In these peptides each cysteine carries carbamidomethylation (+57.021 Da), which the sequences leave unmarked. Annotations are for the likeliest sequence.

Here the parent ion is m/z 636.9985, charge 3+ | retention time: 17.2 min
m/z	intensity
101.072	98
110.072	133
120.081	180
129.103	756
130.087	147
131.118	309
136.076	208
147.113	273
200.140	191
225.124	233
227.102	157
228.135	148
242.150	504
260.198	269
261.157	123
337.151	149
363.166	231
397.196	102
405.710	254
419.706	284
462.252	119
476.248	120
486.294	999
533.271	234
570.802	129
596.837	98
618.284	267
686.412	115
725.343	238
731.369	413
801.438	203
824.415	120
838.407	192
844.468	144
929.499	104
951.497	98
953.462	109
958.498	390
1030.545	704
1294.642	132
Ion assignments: 147.113 y1 +K | 261.157 y2 +N | 618.284 y5 +NNE | 731.369 y6 +L | 958.498 y8 +NI | 363.166 b6++ | 838.407 b7 +L | 419.706 b7++ | 951.497 b8 +I | 476.248 b8++ | 533.271 b9++ +N | 129.103 y1-H2O | 130.087 y1-NH3 | 110.072 immonium H
Shortlist:
  TKEDHNLINILNNENK, probability 0.99
Chemical formula: C80H133N25O29; Monoisotopic mass: 1907.9701 Da; Share of listed intensity explained: 38%; Protein: Eukaryotic translation initiation factor 3 subunit D (PF3D7_1007900, Q8IJW4); Species: Plasmodium falciparum; Residues the ladder does not order: T1-N6, N12-E14
Further peaks fit a co-eluting peptide: SGVDEKPMIEVTYQGEK/3 at m/z 637.31, with 725.343 y6 | 824.415 y7 | 953.462 y8 | 1294.642 y11

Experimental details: This one is from Plasmodium falciparum 3D7. The sample: strain: 3D7; material: gametocytes; extract: acid-extracted histones, in-gel digest. Enzyme used for proteolysis: trypsin. Data were collected on Q Exactive Plus.